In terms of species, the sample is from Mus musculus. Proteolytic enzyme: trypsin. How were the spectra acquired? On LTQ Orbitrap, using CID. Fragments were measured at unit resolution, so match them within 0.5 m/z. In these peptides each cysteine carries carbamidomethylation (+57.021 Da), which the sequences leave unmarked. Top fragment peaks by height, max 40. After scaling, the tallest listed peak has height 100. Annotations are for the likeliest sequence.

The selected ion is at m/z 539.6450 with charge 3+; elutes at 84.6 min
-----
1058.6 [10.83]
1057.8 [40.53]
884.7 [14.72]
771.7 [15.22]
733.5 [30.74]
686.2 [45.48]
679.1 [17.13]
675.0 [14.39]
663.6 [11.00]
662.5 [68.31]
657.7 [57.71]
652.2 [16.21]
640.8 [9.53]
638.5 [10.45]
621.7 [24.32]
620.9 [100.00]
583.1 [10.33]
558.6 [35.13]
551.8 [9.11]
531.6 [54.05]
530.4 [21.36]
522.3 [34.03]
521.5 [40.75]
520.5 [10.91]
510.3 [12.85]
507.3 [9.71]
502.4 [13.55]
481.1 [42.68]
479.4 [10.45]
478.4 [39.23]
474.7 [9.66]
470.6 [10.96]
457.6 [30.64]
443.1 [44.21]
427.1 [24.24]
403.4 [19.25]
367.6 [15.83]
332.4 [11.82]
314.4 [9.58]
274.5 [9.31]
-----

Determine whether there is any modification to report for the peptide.
Negative.

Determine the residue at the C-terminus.
Arginine (R)

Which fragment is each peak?
274.5 [y2 +VR]; 403.4 [y3 +E]; 502.4 [y4 +V]; 662.5 [y5 +C]; 733.5 [y6 +A]; 367.6 [y6²⁺]; 481.1 [y8²⁺ +NL]; 530.4 [y9²⁺ +V]; 679.1 [y12²⁺ +ALL]; 332.4 [b3 +FLA]; 657.7 [b6 +LLV]; 771.7 [b7 +N]; 884.7 [b8 +L]; 443.1 [b8²⁺]; 478.4 [b9²⁺ +A]; 314.4 [b3-H2O]; 558.6 [b5 or b10²⁺]; 663.6 [y5+i]

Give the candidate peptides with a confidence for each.
FLALLVNLACVEVR (confident)

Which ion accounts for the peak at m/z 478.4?
The m/z 478.4 peak is b9²⁺, meaning the first 9 residues (FLALLVNLA), charge 2+.